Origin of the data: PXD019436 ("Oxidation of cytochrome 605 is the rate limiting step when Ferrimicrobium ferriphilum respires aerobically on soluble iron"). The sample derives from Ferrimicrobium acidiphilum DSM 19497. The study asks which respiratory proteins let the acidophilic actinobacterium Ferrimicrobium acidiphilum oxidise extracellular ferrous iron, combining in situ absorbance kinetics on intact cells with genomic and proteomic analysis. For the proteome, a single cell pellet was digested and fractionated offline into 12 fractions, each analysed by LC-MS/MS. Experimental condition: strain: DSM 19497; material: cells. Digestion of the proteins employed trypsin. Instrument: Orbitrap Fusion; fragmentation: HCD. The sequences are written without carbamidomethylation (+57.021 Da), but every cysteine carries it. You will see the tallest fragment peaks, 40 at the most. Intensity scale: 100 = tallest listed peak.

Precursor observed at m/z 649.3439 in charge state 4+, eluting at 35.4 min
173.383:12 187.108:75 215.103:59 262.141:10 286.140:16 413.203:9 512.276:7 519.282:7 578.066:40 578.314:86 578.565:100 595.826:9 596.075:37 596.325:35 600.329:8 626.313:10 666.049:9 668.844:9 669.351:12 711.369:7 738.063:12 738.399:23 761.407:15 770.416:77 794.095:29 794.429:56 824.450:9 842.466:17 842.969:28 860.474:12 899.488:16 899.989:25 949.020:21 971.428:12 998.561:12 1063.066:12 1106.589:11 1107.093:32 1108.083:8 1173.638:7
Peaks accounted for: a2 (187.108) | b2 (215.103) | y2 (262.141) | b3 (286.140) | int. PSEV (413.203) | int. PSEVV (512.276) | y4 (519.282) | y21++++ (578.066) | y10-H2O++ (578.314) | y22++++ (595.826) | int. PSEVVN (626.313) | b14++ (711.369) | y20+++ (738.063) | y20+++ isotope (738.399) | y6 (761.407) | y21+++ (770.416) | y22+++ (794.095) | y22+++ isotope (794.429) | y15++ (842.466) | y15++ isotope (842.969) | y7 (860.474) | y16++ (899.488) | y16++ isotope (899.989) | y17++ (949.020) | y18++ (998.561) | y19++ (1063.066) | y20++ (1106.589) | y10 (1173.638)
Suggested sequence: DVAPSEVVNPGDKIEALVLQ(deam)KEDK
Chance of being right: 95%
Modifications: deamidation on Q20; Calculated mass: 2593.3487 Da; Mass error: -0.8 ppm; Matched intensity: 72%; Backbone bonds with an ion: 13 of 23; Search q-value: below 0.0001; Protein match: 30S ribosomal protein S1 (rpsA, A0A0D8FSJ1); Location: 80-103; Species: Ferrimicrobium acidiphilum; Measured neutral mass: 2593.346 Da; Order not fixed by the main ion series: D1-V2, P10-I14, E15-L17, L19-Q20, K21-E22, D23-K24